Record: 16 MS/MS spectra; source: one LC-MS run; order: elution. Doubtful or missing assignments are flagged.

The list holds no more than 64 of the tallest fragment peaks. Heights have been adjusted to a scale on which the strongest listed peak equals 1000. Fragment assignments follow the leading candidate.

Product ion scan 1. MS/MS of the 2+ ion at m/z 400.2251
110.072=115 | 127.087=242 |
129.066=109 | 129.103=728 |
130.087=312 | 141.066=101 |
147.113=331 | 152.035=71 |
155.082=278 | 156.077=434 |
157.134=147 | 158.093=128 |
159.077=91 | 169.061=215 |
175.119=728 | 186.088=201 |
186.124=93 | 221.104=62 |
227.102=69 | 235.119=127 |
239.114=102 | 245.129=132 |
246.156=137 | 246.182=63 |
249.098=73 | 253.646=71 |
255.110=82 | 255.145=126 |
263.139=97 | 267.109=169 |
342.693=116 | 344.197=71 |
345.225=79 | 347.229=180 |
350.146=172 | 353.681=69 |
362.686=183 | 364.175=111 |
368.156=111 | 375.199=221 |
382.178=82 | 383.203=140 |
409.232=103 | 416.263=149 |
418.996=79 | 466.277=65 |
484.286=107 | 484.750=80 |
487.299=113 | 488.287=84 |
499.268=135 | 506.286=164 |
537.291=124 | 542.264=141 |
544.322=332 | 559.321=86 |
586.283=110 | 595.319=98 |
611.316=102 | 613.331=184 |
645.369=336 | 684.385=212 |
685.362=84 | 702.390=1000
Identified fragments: 127.087 (a2) | 155.082 (b2) | 158.093 (y1-NH3) | 175.119 (y1) | 342.693 (y8-H2O++) | 345.225 (y3) | 416.263 (y4) | 487.299 (y5) | 544.322 (y6) | 645.369 (y7) | 684.385 (y8-H2O) | 685.362 (y8-NH3) | 702.390 (y8)
Candidates: {"PGTGAAGLR": "99%"}

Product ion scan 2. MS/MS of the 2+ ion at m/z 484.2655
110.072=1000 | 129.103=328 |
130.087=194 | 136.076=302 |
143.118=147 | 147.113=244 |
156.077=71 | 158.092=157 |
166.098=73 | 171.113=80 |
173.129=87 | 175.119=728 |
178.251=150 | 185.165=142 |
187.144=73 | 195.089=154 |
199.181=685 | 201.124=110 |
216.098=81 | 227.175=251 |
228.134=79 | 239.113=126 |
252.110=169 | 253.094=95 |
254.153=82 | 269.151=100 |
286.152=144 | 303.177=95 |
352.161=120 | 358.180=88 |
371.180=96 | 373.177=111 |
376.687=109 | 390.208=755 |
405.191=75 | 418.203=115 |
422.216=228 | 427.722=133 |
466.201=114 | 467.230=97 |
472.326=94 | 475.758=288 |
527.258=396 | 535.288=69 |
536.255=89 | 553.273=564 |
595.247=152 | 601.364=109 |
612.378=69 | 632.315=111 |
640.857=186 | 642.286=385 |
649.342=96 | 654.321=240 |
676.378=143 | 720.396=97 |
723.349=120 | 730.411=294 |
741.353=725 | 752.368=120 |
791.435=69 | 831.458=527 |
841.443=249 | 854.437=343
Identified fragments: 110.072 (imm. H) | 129.103 (y1-H2O) | 130.087 (y1-NH3) | 147.113 (y1) | 199.181 (a2) | 227.175 (b2) | 352.161 (internal VDH) | 371.180 (y6++) | 427.722 (y7++) | 466.201 (internal VDHN) | 527.258 (y4) | 642.286 (y5) | 723.349 (y6-H2O) | 741.353 (y6) | 854.437 (y7)
Candidates: {"ILVDHNEK": "99%"}

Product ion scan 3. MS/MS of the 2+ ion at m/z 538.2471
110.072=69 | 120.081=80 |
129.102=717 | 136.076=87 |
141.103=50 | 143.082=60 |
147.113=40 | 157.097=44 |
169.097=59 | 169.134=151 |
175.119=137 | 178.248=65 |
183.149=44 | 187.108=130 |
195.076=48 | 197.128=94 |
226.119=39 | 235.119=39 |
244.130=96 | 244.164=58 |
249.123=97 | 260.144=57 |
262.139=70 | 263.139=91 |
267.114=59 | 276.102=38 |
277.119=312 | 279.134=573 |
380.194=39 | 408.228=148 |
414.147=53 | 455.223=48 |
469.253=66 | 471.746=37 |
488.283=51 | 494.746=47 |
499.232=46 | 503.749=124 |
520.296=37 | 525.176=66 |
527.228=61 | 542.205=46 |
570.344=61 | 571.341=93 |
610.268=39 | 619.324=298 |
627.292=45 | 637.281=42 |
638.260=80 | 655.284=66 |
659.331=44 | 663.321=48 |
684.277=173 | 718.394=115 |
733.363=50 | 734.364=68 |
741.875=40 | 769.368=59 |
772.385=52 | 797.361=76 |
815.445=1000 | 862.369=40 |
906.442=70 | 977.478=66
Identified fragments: 110.072 (imm. H) | 136.076 (imm. Y) | 143.082 (b2) | 279.134 (y2) | 684.277 (b6) | 733.363 (b7-CH4SO) | 769.368 (a7) | 797.361 (b7)
Candidates: {"AAQM(ox)EHIPY": "25%"}

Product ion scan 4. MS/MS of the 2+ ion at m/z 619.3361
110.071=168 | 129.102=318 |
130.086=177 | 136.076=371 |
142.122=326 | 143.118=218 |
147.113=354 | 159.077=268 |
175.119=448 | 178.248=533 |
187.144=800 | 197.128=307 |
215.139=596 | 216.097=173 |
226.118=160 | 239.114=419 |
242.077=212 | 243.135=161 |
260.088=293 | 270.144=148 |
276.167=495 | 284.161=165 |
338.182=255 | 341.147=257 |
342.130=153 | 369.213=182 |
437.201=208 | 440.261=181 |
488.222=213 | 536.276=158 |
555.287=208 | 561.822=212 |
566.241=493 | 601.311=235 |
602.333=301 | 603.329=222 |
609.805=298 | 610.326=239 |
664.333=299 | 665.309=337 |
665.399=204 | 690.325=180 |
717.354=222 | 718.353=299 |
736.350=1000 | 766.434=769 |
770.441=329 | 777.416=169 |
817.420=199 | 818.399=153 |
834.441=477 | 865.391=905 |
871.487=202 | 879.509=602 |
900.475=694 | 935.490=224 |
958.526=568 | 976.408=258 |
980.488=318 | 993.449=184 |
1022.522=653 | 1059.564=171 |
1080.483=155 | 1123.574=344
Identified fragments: 110.071 (imm. H) | 129.102 (y1-H2O) | 130.086 (y1-NH3) | 147.113 (y1) | 242.077 (b3-H2O) | 260.088 (b3) | 341.147 (b4-H2O) | 440.261 (y8++) | 561.822 (y11++) | 610.326 (prec-H2O++) | 766.434 (y7) | 879.509 (y8)
Candidates: {"DGSVLTHRPAGK": "90%"}
Another precursor seems to contribute: ITSTGLQM(ox)IEK, 2+, precursor 618.83. Ions: 215.139 (b2) | 536.276 (y4) | 664.333 (y5) | 777.416 (y6) | 834.441 (y7) | 935.490 (y8) | 1022.522 (y9) | 1123.574 (y10)

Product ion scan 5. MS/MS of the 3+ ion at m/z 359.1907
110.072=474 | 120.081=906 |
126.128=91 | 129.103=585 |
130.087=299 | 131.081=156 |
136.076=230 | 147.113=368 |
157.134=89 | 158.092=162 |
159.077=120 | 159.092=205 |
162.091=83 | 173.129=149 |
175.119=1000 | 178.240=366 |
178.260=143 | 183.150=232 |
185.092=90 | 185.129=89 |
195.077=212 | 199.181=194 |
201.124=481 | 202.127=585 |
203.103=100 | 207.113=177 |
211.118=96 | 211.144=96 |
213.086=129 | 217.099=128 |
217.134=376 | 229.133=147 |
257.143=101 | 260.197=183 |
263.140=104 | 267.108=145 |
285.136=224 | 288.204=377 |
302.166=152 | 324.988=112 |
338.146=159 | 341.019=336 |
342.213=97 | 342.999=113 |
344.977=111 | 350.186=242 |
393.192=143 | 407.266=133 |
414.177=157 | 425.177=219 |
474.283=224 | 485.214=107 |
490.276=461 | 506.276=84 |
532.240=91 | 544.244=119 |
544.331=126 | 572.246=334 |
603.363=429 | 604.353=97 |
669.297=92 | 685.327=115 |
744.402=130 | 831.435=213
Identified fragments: 110.072 (imm. H) | 120.081 (imm. F) | 129.103 (y1-H2O) | 130.087 (y1-NH3) | 147.113 (y1) | 217.134 (a2) | 260.197 (y2) | 338.146 (internal AEH) | 407.266 (y3) | 414.177 (internal EHF) | 425.177 (internal SAEH) | 485.214 (internal AEHF) | 532.240 (b5) | 544.331 (y4) | 669.297 (b6) | 744.402 (y6) | 831.435 (y7)
Candidates: {"PFSAEHFLK": "90%"}

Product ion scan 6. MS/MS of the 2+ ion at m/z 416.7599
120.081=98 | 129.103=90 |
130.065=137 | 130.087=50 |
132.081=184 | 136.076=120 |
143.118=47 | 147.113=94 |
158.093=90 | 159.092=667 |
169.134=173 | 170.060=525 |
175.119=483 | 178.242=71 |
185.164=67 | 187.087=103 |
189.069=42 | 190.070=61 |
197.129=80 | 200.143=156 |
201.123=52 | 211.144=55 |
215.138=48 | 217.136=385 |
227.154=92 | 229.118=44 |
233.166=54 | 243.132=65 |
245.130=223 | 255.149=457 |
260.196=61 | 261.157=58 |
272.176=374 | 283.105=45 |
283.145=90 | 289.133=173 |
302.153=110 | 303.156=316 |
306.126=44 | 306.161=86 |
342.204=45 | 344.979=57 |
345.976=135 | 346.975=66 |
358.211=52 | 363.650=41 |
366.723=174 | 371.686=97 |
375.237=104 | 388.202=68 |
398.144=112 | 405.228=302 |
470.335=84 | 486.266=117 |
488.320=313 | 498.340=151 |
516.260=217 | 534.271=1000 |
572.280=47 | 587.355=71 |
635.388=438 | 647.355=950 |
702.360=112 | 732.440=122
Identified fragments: 120.081 (imm. F) | 158.093 (y1-NH3) | 169.134 (a2) | 175.119 (y1) | 197.129 (b2) | 358.211 (y3-NH3) | 366.723 (y6++) | 375.237 (y3) | 488.320 (y4) | 635.388 (y5) | 732.440 (y6)
Candidates: {"VPFLISR selected as M+1": "98%"}

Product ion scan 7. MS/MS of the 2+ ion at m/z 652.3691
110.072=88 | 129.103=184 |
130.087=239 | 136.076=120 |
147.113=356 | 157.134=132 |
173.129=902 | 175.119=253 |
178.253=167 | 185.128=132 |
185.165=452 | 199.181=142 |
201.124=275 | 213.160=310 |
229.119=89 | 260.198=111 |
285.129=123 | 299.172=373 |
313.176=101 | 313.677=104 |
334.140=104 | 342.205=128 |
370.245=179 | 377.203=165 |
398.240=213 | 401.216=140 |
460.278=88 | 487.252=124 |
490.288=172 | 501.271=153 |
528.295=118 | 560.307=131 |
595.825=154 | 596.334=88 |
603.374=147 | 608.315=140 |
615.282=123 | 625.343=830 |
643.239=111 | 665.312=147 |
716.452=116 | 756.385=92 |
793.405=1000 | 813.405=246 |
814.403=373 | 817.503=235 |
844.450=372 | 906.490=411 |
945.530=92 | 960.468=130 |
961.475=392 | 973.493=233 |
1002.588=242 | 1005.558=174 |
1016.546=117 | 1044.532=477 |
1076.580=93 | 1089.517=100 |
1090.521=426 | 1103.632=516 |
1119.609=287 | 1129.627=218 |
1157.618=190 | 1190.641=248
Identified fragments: 129.103 (y1-H2O) | 130.087 (y1-NH3) | 147.113 (y1) | 157.134 (a2) | 185.128 (b2) | 260.198 (y2) | 299.172 (b3) | 334.140 (internal PVD(na)) | 370.245 (a4) | 398.240 (b4) | 460.278 (y4) | 560.307 (y10++) | 595.825 (y11++) | 793.405 (y7) | 844.450 (b8) | 906.490 (y8) | 973.493 (b9) | 1005.558 (y9) | 1016.546 (a10) | 1044.532 (b10) | 1119.609 (y10) | 1129.627 (a11) | 1157.618 (b11) | 1190.641 (y11)
Candidates: {"IANVIPVDEAIK and a sodium ion in place of a proton (+21.982 Da), position not fixed by the fragments": "90%"}

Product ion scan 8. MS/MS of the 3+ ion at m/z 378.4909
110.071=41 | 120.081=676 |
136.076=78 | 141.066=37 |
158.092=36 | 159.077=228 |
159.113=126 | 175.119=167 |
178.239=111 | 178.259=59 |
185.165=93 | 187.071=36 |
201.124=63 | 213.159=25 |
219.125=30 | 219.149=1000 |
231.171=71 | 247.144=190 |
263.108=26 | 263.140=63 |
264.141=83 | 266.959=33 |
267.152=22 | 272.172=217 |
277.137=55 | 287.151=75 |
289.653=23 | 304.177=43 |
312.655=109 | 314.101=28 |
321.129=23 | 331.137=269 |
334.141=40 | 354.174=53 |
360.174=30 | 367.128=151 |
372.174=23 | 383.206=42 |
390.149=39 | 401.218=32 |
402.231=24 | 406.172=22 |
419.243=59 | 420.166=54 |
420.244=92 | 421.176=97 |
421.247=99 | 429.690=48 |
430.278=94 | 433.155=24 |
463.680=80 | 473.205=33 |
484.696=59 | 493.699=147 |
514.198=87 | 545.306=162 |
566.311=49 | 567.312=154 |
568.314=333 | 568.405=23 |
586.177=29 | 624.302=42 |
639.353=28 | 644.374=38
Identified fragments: 120.081 (imm. F) | 158.092 (y1-NH3) | 175.119 (y1) | 267.152 (a2) | 272.172 (y2) | 277.137 (b2-H2O) | 334.141 (y5++) | 383.206 (y3-H2O) | 401.218 (y3) | 420.166 (y7++) | 484.696 (y8-H2O++) | 493.699 (y8++)
Candidates: {"FFGDLDEPR, carrying a calcium ion in place of two protons (+37.947 Da) at an undetermined site": "90%"}

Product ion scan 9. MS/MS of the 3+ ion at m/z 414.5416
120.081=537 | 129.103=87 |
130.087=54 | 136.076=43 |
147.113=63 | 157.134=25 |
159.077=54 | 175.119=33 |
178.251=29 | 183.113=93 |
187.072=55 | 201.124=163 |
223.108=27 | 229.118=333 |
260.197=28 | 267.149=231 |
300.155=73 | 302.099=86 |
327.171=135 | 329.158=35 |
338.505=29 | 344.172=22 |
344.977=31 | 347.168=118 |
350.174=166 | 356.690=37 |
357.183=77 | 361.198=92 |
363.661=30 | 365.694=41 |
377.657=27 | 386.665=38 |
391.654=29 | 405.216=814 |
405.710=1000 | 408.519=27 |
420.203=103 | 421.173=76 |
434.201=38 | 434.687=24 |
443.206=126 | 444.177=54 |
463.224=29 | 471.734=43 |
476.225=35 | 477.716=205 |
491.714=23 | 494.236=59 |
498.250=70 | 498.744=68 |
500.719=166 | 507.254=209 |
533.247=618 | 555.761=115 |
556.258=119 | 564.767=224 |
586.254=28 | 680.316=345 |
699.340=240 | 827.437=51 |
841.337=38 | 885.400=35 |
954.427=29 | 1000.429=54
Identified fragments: none made
Candidates: unassigned

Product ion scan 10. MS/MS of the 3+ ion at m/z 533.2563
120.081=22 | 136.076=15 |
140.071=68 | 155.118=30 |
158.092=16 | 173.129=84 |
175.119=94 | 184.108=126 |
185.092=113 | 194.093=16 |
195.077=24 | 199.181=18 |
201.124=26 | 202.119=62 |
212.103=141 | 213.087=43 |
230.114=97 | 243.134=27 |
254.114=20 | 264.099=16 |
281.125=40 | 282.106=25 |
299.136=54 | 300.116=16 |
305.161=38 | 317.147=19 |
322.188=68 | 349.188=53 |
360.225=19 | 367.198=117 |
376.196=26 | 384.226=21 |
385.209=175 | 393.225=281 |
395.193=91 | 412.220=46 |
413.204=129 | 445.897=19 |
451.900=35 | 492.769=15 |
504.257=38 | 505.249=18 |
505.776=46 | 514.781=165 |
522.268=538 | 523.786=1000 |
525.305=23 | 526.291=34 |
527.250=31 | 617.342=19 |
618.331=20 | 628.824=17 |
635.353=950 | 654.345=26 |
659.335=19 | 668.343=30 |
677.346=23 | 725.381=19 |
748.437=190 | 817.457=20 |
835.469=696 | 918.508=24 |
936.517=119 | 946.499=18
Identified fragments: 120.081 (imm. F) | 360.225 (y4) | 451.900 (y12+++) | 527.250 (prec-H2O+++) | 628.824 (y11++) | 668.343 (y12-H2O++) | 677.346 (y12++)
Candidates: {"EDPFIVLDRDGVGK, carrying a calcium ion in place of two protons (+37.947 Da) at an undetermined site": "30%"}

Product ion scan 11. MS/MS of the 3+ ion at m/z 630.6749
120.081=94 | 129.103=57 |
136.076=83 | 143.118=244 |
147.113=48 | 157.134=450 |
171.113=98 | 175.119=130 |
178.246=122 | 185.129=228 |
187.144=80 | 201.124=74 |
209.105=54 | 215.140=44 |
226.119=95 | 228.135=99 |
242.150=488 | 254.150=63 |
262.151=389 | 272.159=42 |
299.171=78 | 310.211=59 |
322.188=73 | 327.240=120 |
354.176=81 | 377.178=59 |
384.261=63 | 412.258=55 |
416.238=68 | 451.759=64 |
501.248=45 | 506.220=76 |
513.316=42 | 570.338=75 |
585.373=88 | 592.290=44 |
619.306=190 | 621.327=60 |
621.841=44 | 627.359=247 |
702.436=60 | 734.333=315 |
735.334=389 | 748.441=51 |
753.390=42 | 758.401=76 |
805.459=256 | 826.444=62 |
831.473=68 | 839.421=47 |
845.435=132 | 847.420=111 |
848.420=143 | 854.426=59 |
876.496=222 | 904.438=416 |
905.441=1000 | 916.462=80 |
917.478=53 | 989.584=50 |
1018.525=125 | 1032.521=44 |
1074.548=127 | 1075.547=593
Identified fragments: 175.119 (y1) | 209.105 (b2) | 322.188 (b3) | 416.238 (b8++) | 451.759 (b9++) | 513.316 (y4) | 570.338 (y5) | 627.359 (y6) | 702.436 (b7) | 758.401 (y7) | 831.473 (b8) | 845.435 (y8) | 916.462 (y9)
Candidates: {"AHIPVLAEAAASMGGPQIR selected as M+1": "90%"}

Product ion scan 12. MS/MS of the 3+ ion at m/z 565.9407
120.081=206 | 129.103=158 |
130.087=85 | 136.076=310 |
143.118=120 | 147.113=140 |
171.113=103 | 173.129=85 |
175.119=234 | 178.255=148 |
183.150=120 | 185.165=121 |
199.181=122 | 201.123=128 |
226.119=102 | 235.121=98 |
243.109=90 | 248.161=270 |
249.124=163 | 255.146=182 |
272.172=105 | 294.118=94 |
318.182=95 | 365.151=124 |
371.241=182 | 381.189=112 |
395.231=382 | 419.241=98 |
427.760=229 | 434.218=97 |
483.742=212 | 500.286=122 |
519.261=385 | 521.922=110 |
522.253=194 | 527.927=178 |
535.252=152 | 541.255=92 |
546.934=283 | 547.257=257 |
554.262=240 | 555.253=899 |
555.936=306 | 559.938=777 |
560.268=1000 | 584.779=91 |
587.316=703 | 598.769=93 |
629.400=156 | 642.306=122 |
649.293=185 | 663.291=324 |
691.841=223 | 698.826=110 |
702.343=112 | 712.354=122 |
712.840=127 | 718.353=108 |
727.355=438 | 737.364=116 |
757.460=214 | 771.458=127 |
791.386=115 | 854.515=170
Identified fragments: 175.119 (y1) | 243.109 (b3) | 255.146 (y2-NH3) | 272.172 (y2) | 371.241 (y3) | 500.286 (y4) | 527.927 (y14+++) | 546.934 (y15+++) | 559.938 (prec-H2O+++) | 560.268 (prec-NH3+++) | 587.316 (y5) | 642.306 (y11++) | 691.841 (y12++) | 718.353 (y13-H2O++) | 727.355 (y13++) | 791.386 (y14++)
Candidates: {"GGQAVMLISVDSEVPR and a calcium ion in place of two protons (+37.947 Da), position not fixed by the fragments": "90%"}

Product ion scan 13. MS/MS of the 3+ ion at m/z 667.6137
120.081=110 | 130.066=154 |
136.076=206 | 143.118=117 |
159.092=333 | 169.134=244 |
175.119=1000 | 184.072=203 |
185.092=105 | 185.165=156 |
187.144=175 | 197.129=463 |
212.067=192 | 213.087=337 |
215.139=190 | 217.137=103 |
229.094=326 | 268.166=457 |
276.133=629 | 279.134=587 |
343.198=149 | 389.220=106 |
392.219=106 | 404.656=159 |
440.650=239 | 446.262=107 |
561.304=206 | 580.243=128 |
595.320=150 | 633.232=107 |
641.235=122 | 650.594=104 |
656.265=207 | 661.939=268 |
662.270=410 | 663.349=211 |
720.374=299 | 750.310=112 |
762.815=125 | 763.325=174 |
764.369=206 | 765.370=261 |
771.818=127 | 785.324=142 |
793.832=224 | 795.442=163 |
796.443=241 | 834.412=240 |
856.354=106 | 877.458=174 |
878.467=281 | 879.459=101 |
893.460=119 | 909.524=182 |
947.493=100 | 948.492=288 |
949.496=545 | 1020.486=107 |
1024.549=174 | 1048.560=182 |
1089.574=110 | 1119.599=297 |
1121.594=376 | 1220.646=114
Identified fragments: 136.076 (imm. Y) | 159.092 (imm. W) | 175.119 (y1) | 212.067 (b2-NH3) | 229.094 (b2) | 661.939 (prec-NH3+++) | 662.270 (prec-NH3+++ M+1) | 663.349 (y5) | 720.374 (y6) | 750.310 (y13++) | 785.324 (y14-NH3++) | 793.832 (y14++) | 834.412 (y7) | 1020.486 (y8)
Candidates: {"NNWSGAPDTWNGPYLDR and a calcium ion in place of two protons (+37.947 Da), position not fixed by the fragments": "90%"}

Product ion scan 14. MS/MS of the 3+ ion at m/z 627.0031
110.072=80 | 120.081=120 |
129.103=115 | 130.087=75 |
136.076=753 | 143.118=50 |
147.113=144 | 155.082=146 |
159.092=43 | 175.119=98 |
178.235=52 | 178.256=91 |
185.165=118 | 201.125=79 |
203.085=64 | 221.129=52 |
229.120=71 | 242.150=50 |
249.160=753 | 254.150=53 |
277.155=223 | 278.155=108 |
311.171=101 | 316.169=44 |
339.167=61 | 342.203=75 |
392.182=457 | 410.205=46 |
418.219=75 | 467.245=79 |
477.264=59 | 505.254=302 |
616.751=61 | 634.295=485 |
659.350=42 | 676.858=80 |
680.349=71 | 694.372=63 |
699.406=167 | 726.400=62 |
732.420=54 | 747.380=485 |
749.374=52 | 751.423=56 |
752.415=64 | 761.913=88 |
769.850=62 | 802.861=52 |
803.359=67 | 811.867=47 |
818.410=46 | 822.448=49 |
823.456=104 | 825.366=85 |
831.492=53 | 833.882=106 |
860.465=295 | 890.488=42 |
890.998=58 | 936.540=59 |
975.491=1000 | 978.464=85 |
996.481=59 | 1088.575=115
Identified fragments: none made
Candidates: no peptide assigned

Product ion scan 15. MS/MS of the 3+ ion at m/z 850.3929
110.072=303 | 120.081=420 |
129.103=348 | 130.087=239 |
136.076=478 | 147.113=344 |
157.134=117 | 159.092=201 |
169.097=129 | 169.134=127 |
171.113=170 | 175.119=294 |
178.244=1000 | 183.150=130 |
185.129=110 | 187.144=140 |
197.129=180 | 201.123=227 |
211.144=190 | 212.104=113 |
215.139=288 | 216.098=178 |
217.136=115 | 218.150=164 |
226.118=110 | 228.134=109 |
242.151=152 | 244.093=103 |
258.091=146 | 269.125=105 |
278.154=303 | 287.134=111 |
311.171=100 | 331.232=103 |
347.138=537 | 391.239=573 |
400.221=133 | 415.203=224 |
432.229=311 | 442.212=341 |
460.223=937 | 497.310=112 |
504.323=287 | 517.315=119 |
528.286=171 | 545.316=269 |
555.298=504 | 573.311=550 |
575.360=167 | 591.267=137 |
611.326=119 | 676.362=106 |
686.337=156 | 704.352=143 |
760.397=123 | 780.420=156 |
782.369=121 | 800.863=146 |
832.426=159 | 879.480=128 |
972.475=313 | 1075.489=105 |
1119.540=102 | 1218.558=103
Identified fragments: 120.081 (imm. F) | 129.103 (y1-H2O) | 130.087 (y1-NH3) | 147.113 (y1) | 159.092 (imm. W) | 171.113 (b2) | 201.123 (y2-NH3) | 216.098 (internal GGT) | 218.150 (y2) | 228.134 (b3) | 287.134 (internal GGTA) | 311.171 (b4-H2O) | 331.232 (y3) | 400.221 (b5) | 517.315 (y4) | 760.397 (y6) | 972.475 (y8) | 1075.489 (y18++) | 1119.540 (y9) | 1218.558 (y22++)
Candidates: {"IGGTALVENSM(ox)DGFFPDNEWIAK, carrying a sodium ion in place of a proton (+21.982 Da) at an undetermined site": "90%"}

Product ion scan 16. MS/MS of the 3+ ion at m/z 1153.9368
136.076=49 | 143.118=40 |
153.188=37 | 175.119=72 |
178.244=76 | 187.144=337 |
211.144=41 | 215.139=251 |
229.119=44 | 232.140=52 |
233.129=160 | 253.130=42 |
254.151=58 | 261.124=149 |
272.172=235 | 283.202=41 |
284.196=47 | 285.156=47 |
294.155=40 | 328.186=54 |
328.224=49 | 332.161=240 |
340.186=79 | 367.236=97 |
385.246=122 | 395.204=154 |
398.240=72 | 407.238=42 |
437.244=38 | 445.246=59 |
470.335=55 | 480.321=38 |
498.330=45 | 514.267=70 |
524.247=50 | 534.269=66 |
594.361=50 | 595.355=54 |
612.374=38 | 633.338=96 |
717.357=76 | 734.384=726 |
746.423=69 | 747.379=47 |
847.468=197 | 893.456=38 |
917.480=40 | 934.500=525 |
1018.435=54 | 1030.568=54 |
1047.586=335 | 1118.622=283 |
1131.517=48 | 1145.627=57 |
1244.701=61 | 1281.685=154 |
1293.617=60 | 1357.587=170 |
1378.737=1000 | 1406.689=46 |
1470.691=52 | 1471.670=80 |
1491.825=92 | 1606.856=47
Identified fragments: 136.076 (imm. Y) | 175.119 (y1) | 187.144 (a2) | 211.144 (internal LP) | 215.139 (b2) | 229.119 (internal DL) | 232.140 (y2) | 233.129 (internal PY-CO) | 261.124 (internal PY) | 284.196 (internal LLG) | 285.156 (internal GLN) | 294.155 (internal GHV) | 328.224 (b3) | 332.161 (internal PYA) | 340.186 (internal PEI) | 367.236 (b4-H2O) | 385.246 (b4) | 395.204 (y3) | 398.240 (internal LGLN) | 407.238 (internal IGHV) | 445.246 (internal LPYA) | 470.335 (a5) | 480.321 (b5-H2O) | 498.330 (b5) | 524.247 (y4) | 534.269 (internal PEIGH) | 594.361 (b6-H2O) | 612.374 (b6) | 633.338 (internal PEIGHV) | 717.357 (y6-NH3) | 734.384 (y6) | 847.468 (y7) | 917.480 (y8-NH3) | 934.500 (y8) | 1047.586 (y9) | 1118.622 (y10) | 1145.627 (b11) | 1244.701 (b12) | 1281.685 (y11) | 1378.737 (y12) | 1491.825 (y13) | 1606.856 (y14)
Candidates: {"TLLGLNPEIGHVIM(ox)GYEDLPYALSLPLEYGR": "99%"}

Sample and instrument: Sample origin: Moorella thermoacetica ATCC 39073. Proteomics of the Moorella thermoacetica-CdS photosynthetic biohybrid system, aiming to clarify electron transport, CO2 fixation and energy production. Sample conditions: strain: ATCC 39073. Proteolytic enzyme: trypsin. Acquired on Orbitrap Fusion Lumos with HCD.